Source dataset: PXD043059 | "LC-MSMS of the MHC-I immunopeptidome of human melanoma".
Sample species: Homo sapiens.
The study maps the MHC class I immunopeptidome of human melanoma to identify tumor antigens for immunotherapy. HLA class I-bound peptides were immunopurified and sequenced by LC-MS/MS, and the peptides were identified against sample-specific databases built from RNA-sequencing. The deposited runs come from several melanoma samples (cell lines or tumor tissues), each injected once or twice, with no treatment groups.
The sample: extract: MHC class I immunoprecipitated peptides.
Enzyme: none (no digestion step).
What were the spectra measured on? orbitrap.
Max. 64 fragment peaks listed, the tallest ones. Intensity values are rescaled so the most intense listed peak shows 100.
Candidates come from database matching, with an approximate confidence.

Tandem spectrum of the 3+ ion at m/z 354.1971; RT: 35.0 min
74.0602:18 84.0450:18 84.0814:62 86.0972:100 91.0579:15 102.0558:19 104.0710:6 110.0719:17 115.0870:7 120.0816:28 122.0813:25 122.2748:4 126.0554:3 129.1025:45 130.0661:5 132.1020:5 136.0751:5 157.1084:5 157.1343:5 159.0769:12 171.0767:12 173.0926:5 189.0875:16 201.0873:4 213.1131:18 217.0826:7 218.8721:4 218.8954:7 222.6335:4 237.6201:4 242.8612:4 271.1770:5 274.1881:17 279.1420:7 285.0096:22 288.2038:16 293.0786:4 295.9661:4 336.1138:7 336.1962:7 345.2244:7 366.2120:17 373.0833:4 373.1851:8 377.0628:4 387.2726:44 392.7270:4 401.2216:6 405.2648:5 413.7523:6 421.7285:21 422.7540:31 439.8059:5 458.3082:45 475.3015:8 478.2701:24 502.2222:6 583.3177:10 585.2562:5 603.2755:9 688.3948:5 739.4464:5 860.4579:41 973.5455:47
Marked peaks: 132.1020 = y1 +I, 288.2038 = y2 +R, 387.2726 = y3 +V, 458.3082 = y4 +A, 688.3948 = y6 +ET, 422.7540 = y7²⁺ +R, 973.5455 = y8 +E, 217.0826 = b2 +SE, 373.1851 = b3 +R, 502.2222 = b4 +E, 603.2755 = b5 +T, 271.1770 = y2-NH3, 413.7523 = y7-H2O²⁺, 478.2701 = y8-H2O²⁺, 189.0875 = a2, 173.0926 = int(TA), 74.0602 = imm. T, 84.0450 = imm. E-H2O, 86.0972 = imm. L/I, 102.0558 = imm. E
Match: SERETAVRI 99%
Modified residues: none
Calculated monoisotopic mass: 1059.5673 Da
Share of listed intensity explained: 46%
Bond coverage: 8 of 8
Species: Homo sapiens
Measured neutral mass: 1059.569 Da